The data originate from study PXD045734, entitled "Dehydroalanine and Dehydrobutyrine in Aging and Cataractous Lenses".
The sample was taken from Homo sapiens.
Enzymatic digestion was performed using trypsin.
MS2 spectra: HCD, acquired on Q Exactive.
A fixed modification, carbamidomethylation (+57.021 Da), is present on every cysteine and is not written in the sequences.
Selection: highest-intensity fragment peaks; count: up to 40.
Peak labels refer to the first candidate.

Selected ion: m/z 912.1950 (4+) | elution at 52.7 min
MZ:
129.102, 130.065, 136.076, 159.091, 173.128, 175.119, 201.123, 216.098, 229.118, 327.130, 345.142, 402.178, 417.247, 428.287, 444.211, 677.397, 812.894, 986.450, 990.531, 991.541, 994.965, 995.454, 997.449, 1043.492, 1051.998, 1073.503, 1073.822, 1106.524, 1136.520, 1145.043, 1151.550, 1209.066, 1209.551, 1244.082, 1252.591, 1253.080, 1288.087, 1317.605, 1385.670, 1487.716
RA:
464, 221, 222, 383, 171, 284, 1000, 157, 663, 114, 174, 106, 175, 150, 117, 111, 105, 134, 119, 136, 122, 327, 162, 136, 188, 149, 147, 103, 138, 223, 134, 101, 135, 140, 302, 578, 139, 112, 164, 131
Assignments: no assignments
Ranked matches: unassigned
Neutral mass: 3644.751 Da